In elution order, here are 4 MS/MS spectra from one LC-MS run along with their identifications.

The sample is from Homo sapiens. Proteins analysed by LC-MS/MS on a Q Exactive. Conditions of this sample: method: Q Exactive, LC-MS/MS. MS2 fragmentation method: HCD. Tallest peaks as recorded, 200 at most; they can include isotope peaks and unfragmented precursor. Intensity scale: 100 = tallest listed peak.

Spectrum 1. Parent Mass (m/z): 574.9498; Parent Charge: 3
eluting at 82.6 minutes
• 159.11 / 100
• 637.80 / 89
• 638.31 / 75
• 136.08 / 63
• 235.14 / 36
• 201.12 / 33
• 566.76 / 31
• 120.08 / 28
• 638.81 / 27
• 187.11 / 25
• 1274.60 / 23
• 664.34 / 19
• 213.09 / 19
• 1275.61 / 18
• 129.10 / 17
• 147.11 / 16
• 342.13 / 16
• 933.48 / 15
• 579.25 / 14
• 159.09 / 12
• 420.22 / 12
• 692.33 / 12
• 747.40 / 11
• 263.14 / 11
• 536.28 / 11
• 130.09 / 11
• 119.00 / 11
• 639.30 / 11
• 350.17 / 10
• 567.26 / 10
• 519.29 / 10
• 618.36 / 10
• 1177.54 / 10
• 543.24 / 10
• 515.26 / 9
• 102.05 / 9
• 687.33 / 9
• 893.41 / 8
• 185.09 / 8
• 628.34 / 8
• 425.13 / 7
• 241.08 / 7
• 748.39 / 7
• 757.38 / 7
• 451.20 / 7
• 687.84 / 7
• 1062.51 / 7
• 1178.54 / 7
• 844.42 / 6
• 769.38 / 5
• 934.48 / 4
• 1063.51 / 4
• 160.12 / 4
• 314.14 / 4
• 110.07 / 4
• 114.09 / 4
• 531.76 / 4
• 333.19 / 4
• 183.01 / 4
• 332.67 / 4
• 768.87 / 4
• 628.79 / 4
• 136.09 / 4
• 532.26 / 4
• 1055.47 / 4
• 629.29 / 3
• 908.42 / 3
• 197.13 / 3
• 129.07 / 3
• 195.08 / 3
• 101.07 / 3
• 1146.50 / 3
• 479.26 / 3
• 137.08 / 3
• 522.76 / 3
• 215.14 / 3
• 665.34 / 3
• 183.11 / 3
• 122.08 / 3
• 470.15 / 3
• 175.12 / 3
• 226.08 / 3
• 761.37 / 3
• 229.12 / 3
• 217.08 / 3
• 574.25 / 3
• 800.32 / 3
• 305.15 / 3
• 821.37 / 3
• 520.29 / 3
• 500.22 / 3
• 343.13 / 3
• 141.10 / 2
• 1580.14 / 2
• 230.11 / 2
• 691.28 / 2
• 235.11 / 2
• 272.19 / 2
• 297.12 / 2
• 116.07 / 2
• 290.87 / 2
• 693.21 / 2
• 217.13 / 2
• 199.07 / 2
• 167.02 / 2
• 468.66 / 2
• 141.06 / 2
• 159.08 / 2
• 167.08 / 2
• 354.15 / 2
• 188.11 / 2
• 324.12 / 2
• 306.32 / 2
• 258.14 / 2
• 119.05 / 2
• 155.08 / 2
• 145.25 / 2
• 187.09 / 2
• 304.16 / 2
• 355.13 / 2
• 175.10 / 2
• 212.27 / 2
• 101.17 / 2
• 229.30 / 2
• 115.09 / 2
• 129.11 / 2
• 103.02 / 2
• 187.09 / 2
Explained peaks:
102.05	E immonium
129.10	y1-H2O+
130.09	y1-NH3+
136.08	Y immonium
137.08	Y immonium 13C
147.11	y1+
159.09	W immonium
159.11	a2+
160.12	a2+ 13C
185.09	internal PD-CO
187.11	b2+
188.11	b2+ 13C
197.13	internal VP
213.09	internal PD
235.14	internal VY-CO
258.14	y2-H2O+
263.14	internal VY
324.12	internal PDE-H2O
342.13	internal PDE
343.13	internal PDE 13C
350.17	b3+
519.29	y4+
520.29	y4+ 13C
522.76	y8-H2O++
531.76	y8++
532.26	y8++ 13C
618.36	y5+
628.79	y10-H2O++
629.29	y10-H2O++ 13C
637.80	y10++
638.31	y10++ 13C
638.81	y10++ 13C2
687.33	y11++
687.84	y11++ 13C
747.40	y6+
748.39	y6+ 13C
768.87	y12++
933.48	y7+
934.48	y7+ 13C
1177.54	y9+
1178.54	y9+ 13C
1274.60	y10+
1275.61	y10+ 13C
Ranked matches:
- SVYVPDEWEVSREK [99%]
Calculated mass: 1721.8261 Da
Likely co-fragmented peptide: DLENAQFSEIQM(+15.99)ER (3+, m/z 575.93): y1+ 175.12, b2+ 229.12, y2+ 304.16, y3+ 451.20, b5+ 543.24, y4+ 579.25, y5+ 692.33, y6+ 821.37, y8+ 1055.47

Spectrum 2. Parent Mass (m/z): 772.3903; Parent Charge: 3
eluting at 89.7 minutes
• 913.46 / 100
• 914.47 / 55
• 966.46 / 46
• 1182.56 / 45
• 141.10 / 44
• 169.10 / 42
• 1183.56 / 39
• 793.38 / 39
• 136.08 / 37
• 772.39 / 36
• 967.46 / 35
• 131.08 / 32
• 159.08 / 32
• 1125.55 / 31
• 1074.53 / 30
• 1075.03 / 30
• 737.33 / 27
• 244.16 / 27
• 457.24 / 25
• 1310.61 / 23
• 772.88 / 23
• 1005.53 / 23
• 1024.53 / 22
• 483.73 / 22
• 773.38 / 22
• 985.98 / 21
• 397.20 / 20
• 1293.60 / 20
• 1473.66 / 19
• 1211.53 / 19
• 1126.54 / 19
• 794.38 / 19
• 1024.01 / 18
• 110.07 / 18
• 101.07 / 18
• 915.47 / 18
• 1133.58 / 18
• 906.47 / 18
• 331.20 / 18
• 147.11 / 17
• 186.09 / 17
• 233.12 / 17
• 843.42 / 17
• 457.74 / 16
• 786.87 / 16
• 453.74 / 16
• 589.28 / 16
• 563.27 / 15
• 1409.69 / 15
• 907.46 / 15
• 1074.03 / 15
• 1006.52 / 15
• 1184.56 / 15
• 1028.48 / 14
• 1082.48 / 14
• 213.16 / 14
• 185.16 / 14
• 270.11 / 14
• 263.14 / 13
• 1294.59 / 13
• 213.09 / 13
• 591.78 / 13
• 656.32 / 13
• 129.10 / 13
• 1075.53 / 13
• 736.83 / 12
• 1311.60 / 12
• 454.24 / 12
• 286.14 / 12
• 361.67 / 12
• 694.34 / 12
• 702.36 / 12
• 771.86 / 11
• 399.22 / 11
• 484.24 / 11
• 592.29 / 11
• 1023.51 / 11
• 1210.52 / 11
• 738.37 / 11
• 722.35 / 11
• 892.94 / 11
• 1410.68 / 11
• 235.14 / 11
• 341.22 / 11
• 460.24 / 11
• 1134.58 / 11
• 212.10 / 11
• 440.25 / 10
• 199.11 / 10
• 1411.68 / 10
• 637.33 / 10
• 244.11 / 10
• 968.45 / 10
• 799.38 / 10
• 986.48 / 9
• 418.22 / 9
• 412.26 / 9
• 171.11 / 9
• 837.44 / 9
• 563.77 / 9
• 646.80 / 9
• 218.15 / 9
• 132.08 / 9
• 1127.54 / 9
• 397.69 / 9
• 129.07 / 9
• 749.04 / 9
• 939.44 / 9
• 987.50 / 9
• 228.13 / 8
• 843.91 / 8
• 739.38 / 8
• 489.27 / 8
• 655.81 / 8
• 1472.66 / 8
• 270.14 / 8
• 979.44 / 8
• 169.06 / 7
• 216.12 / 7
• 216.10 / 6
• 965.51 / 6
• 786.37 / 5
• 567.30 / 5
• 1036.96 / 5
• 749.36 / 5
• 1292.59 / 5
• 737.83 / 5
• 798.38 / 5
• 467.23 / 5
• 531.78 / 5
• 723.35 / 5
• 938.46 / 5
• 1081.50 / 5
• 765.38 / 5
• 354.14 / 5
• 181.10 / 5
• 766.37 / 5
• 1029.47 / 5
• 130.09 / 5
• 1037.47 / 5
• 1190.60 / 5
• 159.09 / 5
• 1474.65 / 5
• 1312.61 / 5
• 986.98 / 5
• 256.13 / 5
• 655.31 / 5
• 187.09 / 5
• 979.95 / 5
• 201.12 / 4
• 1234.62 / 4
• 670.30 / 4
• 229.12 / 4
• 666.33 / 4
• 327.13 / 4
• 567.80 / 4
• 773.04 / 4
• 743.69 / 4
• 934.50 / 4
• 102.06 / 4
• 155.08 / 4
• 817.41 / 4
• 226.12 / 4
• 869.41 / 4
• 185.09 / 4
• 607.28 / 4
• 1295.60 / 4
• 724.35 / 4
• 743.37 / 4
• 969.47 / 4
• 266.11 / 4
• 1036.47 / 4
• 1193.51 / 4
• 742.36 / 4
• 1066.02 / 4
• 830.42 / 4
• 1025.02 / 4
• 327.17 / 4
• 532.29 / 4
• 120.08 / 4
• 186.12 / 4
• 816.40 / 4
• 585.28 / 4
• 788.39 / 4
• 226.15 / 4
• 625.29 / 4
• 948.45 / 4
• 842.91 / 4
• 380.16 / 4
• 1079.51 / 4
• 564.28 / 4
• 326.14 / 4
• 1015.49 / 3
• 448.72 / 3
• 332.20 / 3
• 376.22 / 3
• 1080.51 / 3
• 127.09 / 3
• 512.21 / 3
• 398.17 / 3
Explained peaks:
101.07	Q immonium
102.06	E immonium
110.07	H immonium
127.09	internal GP-CO
129.10	y1-H2O+
130.09	y1-NH3+
131.08	internal TG-CO
141.10	a2+
147.11	y1+
155.08	internal GP
159.08	internal TG
169.10	b2+
171.11	internal GI
181.10	internal PT-H2O
185.09	internal SP
185.16	internal IV-CO
186.09	internal QG
199.11	internal PT
212.10	internal PN
213.09	internal PD
213.16	internal IV
226.15	y2-H2O+
228.13	internal VQ
244.16	y2+
256.13	internal PTG
270.11	internal GPD
270.14	b3+
286.14	y5-H2O++
327.13	internal DPN
327.17	b4+
331.20	y3+
332.20	y3+ 13C
341.22	internal IVQ
354.14	internal TDH
397.20	b8++
398.17	internal QGPD
412.26	a5+
440.25	b5+
448.72	y8-NH3++
453.74	b9++
454.24	b9++ 13C
457.24	y8++
457.74	y8++ 13C
460.24	y4+
467.23	internal ITDH
563.27	y10++
563.77	y10++ 13C
564.28	y10++ 13C2
567.30	b11++
567.80	b11++ 13C
585.28	internal PTGITD
589.28	y5+
591.78	y11++
592.29	y11++ 13C
646.80	y12-H2O++
655.81	y12++
656.32	b7+
670.30	internal PNLEES
702.36	y6+
772.39	p+++
793.38	b8+
794.38	b8+ 13C
798.38	b16-H2O++
799.38	y7-NH3+
816.40	y7+
830.42	y15++
906.47	b9+
913.46	y8+
914.47	y8+ 13C
915.47	y8+ 13C2
938.46	y17++
985.98	y18-H2O++
986.48	y18-H2O++ 13C
986.98	y18-H2O++ 13C2
1005.53	b10+
1006.52	b10+ 13C
1023.51	y19++
1024.01	y19++ 13C
1028.48	y9+
1074.03	y20++
1074.53	y20++ 13C
1075.03	y20++ 13C2
1075.53	y20++ 13C3
1125.55	y10+
1133.58	b11+
1134.58	b11+ 13C
1182.56	y11+
1183.56	y11+ 13C
1184.56	y11+ 13C2
1190.60	b12+
1292.59	y12-H2O+
1293.60	y12-NH3+
1294.59	y12-NH3+ 13C
1295.60	y12-NH3+ 13C2
1310.61	y12+
1311.60	y12+ 13C
1312.61	y12+ 13C2
1409.69	y13+
1410.68	y13+ 13C
1411.68	y13+ 13C2
Ranked matches:
- APTGITDHIVQGPDPNLEESPK [99%]
Calculated mass: 2314.1441 Da

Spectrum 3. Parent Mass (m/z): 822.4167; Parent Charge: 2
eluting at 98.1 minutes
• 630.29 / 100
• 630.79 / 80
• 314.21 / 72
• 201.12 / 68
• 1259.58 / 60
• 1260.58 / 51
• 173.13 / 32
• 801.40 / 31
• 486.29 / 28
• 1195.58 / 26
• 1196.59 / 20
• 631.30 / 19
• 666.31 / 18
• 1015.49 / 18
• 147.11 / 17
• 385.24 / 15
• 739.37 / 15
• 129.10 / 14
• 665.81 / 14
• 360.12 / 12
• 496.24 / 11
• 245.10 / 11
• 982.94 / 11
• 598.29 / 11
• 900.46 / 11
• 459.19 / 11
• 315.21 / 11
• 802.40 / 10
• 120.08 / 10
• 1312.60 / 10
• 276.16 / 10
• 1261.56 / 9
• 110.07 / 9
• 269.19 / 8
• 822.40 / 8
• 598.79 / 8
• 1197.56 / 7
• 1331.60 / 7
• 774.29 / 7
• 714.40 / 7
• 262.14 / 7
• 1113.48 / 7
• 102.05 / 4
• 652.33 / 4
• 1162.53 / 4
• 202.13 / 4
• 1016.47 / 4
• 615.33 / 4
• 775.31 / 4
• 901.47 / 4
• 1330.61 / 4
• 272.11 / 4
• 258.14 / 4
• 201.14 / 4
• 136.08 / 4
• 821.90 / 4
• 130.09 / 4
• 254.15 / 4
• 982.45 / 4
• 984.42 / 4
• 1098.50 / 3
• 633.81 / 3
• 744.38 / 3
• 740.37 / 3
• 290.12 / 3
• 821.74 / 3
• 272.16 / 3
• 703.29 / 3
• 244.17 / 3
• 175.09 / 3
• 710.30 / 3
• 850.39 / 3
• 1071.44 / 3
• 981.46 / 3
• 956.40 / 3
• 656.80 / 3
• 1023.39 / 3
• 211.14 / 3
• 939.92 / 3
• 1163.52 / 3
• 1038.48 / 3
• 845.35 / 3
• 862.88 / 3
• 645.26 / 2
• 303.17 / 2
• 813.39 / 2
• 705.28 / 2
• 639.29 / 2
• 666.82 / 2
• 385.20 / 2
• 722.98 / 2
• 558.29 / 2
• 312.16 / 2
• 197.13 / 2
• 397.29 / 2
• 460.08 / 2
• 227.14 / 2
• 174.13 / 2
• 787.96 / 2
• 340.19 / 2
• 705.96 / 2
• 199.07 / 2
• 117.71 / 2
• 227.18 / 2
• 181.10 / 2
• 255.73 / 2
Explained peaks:
102.05	E immonium
129.10	y1-H2O+
130.09	y1-NH3+
147.11	y1+
173.13	a2+
174.13	a2+ 13C
201.12	b2+
202.13	b2+ 13C
211.14	internal PL
227.18	internal LL
245.10	internal PM(+15.99)
258.14	y2-H2O+
276.16	y2+
314.21	b3+
315.21	b3+ 13C
340.19	internal EPL
360.12	internal PM(+15.99)D
385.24	b4+
459.19	internal PM(+15.99)DV
486.29	y4+
598.29	y11-CH4SO++
598.79	y11-CH4SO++ 13C
615.33	y5+
630.29	y11++
630.79	y11++ 13C
631.30	y11++ 13C2
633.81	y12-CH4SO++
656.80	y12-H2O++
665.81	y12++
666.31	y12++ 13C
666.82	y12++ 13C2
744.38	y6+
801.40	y7+
802.40	y7+ 13C
1015.49	y9+
1162.53	y10+
1195.58	y11-CH4SO+
1196.59	y11-CH4SO+ 13C
1259.58	y11+
1260.58	y11+ 13C
1312.60	y12-H2O+
1330.61	y12+
Ranked matches:
- SLLAPM(+15.99)DVGEEPLEK [99%]
Calculated mass: 1642.8124 Da

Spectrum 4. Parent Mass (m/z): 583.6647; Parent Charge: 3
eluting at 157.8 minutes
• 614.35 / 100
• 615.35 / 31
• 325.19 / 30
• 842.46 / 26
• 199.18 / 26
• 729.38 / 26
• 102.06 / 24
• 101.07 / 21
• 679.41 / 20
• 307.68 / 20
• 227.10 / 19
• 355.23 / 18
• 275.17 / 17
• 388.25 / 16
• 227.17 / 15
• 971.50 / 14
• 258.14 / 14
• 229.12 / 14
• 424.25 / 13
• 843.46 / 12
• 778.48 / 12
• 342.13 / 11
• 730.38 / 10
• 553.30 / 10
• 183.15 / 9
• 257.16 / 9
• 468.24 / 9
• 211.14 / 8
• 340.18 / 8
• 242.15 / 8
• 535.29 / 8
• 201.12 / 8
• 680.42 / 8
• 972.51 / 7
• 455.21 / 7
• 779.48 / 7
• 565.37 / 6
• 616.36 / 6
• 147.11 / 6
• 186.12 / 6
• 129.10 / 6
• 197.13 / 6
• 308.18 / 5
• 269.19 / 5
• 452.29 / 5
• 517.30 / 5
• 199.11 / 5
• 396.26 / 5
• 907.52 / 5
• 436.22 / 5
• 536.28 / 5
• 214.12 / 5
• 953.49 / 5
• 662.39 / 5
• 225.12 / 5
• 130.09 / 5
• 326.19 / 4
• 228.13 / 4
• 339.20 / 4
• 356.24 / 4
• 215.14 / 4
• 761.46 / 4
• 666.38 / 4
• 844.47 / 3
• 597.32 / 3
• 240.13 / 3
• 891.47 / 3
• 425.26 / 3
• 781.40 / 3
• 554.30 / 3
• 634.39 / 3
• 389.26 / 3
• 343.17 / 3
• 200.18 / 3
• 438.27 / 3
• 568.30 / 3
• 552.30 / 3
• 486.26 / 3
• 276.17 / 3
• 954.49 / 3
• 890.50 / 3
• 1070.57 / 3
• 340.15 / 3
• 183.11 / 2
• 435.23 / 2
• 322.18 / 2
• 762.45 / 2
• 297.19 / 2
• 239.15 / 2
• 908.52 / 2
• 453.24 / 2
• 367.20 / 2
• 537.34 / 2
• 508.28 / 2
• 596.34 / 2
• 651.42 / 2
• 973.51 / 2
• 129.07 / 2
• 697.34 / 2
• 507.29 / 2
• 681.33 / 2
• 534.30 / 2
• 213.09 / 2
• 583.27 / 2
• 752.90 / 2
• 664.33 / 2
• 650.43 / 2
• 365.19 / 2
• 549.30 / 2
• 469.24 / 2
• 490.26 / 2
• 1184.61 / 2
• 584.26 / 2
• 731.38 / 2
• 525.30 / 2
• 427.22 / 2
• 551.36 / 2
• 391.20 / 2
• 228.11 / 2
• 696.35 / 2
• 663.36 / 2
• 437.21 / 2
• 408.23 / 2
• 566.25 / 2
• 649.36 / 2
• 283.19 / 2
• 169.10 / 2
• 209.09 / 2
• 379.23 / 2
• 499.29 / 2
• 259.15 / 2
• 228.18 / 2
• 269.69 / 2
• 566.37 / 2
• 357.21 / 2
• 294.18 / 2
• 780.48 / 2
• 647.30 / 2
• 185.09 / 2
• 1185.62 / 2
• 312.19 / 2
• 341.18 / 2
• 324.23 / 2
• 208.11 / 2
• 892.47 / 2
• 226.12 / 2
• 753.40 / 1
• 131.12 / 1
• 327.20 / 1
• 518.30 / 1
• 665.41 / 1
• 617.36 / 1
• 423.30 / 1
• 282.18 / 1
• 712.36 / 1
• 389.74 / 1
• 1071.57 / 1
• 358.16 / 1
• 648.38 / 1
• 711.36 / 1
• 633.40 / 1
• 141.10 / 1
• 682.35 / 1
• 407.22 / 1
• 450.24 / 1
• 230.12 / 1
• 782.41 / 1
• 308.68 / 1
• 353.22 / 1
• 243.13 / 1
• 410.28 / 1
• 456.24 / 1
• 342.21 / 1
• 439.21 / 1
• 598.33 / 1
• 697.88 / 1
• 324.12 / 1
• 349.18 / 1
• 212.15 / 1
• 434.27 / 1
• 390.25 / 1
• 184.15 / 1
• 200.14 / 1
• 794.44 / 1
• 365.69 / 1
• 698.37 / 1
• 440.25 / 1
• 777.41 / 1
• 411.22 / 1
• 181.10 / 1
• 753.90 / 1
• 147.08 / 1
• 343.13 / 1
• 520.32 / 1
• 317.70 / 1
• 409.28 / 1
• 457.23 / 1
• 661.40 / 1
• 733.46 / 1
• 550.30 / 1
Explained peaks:
101.07	Q immonium
102.06	E immonium
129.10	y1-H2O+
130.09	y1-NH3+
147.11	y1+
183.15	internal PL-CO
184.15	internal PL-CO 13C
185.09	internal DP-CO
186.12	internal NV-CO
199.11	internal PE-CO
199.18	a2+
200.14	internal LN-CO
200.18	a2+ 13C
201.12	internal VE-CO
209.09	internal PE-H2O
211.14	internal PL
212.15	internal PL 13C
213.09	internal DP
214.12	internal NV
226.12	internal QP
227.10	internal PE
227.17	b2+
228.11	internal PE 13C
228.13	internal LN
228.18	b2+ 13C
229.12	internal VE
230.12	internal VE 13C
242.15	internal LQ
257.16	y2-H2O+
258.14	y2-NH3+
259.15	y2-NH3+ 13C
275.17	y2+
276.17	y2+ 13C
307.68	y5++
308.18	y5++ 13C
308.68	y5++ 13C2
324.12	internal DPE-H2O
325.19	internal PLN
326.19	internal PLN 13C
327.20	internal LNV
339.20	internal LQP
340.15	internal EID-H2O
342.13	internal DPE
343.13	internal DPE 13C
355.23	b3+
356.24	b3+ 13C
358.16	internal EID
365.19	y6++
365.69	y6++ 13C
388.25	y3+
389.26	y3+ 13C
424.25	internal PLNV
425.26	internal PLNV 13C
434.27	b4-H2O+
452.29	b4+
455.21	internal EIDP
457.23	internal VEID
468.24	internal PEIQ
486.26	y8++
499.29	y4-H2O+
517.30	y4+
518.30	y4+ 13C
553.30	internal PLNVE
554.30	internal PLNVE 13C
565.37	b5+
566.37	b5+ 13C
596.34	y5-H2O+
597.32	y5-NH3+
598.33	y5-NH3+ 13C
614.35	y5+
615.35	y5+ 13C
616.36	y5+ 13C2
617.36	y5+ 13C3
661.40	b6-H2O+
662.39	b6-NH3+
666.38	internal PLNVEI
679.41	b6+
680.42	b6+ 13C
697.88	y12++
711.36	y6-H2O+
712.36	y6-NH3+
729.38	y6+
730.38	y6+ 13C
731.38	y6+ 13C2
752.90	y13-H2O++
753.40	y13-H2O++ 13C
753.90	y13-H2O++ 13C2
761.46	b7-NH3+
778.48	b7+
779.48	b7+ 13C
780.48	b7+ 13C2
842.46	y7+
843.46	y7+ 13C
844.47	y7+ 13C2
890.50	b8-NH3+
907.52	b8+
908.52	b8+ 13C
953.49	y8-H2O+
954.49	y8-H2O+ 13C
971.50	y8+
972.51	y8+ 13C
973.51	y8+ 13C2
1070.57	y9+
1071.57	y9+ 13C
1184.61	y10+
1185.62	y10+ 13C
Ranked matches:
- LLQPLNVEIDPEIQK [99%]
Calculated mass: 1747.9720 Da